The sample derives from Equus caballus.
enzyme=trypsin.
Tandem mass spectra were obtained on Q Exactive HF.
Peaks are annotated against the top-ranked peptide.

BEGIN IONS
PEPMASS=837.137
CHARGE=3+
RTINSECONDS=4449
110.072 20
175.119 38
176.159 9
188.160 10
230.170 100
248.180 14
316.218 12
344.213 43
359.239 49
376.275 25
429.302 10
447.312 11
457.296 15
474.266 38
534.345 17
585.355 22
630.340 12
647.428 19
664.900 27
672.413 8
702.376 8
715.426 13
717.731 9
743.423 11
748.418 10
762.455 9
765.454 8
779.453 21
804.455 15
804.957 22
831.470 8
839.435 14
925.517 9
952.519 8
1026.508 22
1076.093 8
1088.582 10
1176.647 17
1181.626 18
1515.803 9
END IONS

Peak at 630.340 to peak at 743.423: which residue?
Gap: 113.083 | Match: leucine or isoleucine (L/I) | Residue mass: 113.084

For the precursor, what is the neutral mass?
2508.389 Da [(m/z − 1.00728) × 3].

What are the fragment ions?
175.119 y1 +R
359.239 y3 +AL
474.266 y4 +D
702.376 y6 +LD
839.435 y7 +H
952.519 y8 +L
1181.626 y10 +TQ
344.213 b1 +[TMT6plex]-N
630.340 b4 +TQG
743.423 b5 +I
664.900 b8++ +LK[TMT6plex]D
715.426 b9++ +T
779.453 b10++ +Q
1076.093 b15++
316.218 a1
831.470 prec-NH3+++
110.072 Imm-H
230.170 tag ion

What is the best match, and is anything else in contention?
* [TMT6plex]-NTQGILK[TMT6plex]DTQLHLDDALR (very strong)

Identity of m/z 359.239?
m/z 359.239 = y3; the last 3 residues (ALR), charge 1+.

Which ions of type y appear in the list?
y1, y3, y4, y6, y7, y8 and y10.

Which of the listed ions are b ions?
b1, b4, b5, b8, b9, b10 and b15.